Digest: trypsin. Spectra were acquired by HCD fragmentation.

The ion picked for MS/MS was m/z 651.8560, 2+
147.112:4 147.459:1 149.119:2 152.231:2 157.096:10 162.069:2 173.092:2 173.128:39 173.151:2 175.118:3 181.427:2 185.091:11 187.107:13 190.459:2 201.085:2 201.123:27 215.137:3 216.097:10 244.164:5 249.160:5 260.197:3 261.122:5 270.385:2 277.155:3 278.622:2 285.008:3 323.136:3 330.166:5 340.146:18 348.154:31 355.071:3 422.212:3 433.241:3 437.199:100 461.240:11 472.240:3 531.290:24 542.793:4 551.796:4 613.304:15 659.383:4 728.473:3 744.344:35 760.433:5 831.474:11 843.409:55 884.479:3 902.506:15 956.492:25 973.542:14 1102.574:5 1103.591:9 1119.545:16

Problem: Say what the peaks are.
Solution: y_1 +K (147.112) | y_4 +PTW (531.290) | y_5 +K (659.383) | y_6 +T (760.433) | y_7 +A (831.474) | y_8 +A (902.506) | y_9 +A (973.542) | y_10 +E (1102.574) | y_10²⁺ (551.796) | b_2 +SL (201.123) | b_3 +E (330.166) | b_5 +AA (472.240) | y_10-H2O²⁺ (542.793) | a_2 (173.128)

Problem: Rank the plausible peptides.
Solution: SLEAAATKPTWK (confident)
Apparently also in the isolation window: SPYIVMTHAER [z=2] - y_1 (175.118) | b_2 (185.091) | b_3 (348.154) | b_4 (461.240) | y_5 (613.304) | y_6 (744.344) | y_7 (843.409) | y_8 (956.492)